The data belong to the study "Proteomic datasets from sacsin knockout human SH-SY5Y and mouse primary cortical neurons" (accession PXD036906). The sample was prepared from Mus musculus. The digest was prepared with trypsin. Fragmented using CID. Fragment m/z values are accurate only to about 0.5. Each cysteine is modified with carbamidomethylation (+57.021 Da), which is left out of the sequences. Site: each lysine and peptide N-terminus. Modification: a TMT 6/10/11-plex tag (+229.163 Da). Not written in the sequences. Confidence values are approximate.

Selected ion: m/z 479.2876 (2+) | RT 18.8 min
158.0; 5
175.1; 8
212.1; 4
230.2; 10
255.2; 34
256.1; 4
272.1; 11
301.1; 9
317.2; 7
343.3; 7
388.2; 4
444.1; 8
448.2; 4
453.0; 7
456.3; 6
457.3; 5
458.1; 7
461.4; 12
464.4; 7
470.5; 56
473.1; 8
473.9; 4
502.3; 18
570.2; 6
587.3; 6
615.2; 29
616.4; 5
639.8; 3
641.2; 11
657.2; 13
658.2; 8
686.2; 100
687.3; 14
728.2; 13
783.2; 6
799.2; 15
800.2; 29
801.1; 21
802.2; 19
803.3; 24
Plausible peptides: {"SANLAPR": "99%"}
Modifications: only the fixed ones | Chemical formula: C38[13C]4H73N12[15N]O12 | Calculated mass: 956.5606 Da | Error: +0.0 ppm | Share of listed intensity explained: 58% | Bonds covered: 6 of 6 | Protein: SH3 and multiple ankyrin repeat domains protein 2 (Shank2, Q80Z38) | Protein's organism: Mus musculus | Precursor neutral mass: 956.561 Da
Annotation: 686.2 b5, 470.5 precursor-H2O++, 255.2 y2-NH3, 615.2 b4, 502.3 b3, 687.3 b5 isotope, 641.2 y6, 272.1 y2, 175.1 y1, 317.2 b1, 343.3 y3, 587.3 a4, 783.2 b6, 570.2 y5, 456.3 y4, 158.0 y1-NH3, 616.4 b4 isotope, 388.2 b2